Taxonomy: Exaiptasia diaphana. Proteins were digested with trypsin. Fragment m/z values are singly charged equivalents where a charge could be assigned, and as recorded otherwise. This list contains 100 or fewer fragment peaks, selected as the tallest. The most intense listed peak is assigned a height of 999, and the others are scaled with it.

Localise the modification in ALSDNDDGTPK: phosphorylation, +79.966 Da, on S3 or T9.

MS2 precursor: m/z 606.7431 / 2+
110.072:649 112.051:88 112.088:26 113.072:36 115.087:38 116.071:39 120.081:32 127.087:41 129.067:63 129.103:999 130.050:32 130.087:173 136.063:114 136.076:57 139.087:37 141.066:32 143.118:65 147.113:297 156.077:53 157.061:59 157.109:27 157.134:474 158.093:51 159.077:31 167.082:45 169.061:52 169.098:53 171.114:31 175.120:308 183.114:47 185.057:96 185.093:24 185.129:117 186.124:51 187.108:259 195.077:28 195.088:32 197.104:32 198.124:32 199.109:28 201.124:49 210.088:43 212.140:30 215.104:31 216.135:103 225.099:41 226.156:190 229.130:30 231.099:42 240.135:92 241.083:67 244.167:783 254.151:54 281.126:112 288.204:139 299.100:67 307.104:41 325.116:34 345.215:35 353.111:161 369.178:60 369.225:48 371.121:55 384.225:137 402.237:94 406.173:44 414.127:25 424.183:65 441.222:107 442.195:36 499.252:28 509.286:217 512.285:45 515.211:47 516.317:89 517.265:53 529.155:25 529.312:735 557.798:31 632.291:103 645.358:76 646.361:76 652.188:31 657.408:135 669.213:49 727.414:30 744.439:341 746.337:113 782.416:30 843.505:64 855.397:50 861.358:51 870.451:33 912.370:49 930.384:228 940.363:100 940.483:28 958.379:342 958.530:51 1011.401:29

Assigned site S3: ALS(ph)DNDDGTPK. Placement on S3 fits y4 at 402.237, y6 at 632.291 and y7 at 746.337; placement on T9 does not.

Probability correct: 0.99
Assigned peaks:
y1-H2O 129.103
y1-NH3 130.087
y1 147.113
a2 157.134
b2 185.129
y2-H2O 226.156
y2 244.167
b3-H3PO4 254.151
y3 345.215
b4-H3PO4 369.178
y4-H2O 384.225
y4 402.237
y5-H2O 499.252
y5 517.265
y6 632.291
y7 746.337
y8 861.358
y9-H3PO4 930.384